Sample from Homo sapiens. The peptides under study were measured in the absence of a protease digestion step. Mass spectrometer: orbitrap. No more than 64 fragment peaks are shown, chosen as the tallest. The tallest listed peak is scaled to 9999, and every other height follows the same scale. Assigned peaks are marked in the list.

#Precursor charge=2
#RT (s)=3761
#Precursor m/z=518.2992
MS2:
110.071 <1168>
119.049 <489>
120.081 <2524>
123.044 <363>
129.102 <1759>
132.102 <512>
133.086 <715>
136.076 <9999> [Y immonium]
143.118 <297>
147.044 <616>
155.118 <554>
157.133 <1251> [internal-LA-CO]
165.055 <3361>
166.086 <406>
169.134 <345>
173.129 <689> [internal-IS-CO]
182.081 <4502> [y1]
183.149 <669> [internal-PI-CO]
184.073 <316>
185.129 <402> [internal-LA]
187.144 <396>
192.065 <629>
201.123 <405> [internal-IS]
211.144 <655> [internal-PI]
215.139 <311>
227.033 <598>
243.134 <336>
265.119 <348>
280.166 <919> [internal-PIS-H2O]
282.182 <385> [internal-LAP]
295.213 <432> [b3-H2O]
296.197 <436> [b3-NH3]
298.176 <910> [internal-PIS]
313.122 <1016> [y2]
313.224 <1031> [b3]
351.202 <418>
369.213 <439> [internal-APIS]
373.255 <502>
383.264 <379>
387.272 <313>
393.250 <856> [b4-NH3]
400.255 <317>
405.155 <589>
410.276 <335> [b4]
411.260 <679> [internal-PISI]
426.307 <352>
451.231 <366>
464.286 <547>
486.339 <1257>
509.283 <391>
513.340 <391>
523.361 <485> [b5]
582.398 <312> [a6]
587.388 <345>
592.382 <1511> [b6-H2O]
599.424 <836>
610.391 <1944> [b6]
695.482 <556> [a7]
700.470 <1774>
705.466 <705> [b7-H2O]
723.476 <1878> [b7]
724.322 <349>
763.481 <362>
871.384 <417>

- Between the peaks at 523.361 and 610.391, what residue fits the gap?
  The spacing of 87.030 matches serine (S), whose residue mass is 87.032.

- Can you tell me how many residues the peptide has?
  Peptide length = 9 residues.

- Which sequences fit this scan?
  KLAPISIMY, 0.99

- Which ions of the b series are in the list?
  b3, b4, b5, b6 and b7.

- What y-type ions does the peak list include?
  y1 and y2.

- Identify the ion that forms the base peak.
  Assignment for m/z 136.076: Y immonium, i.e. the immonium ion of tyrosine.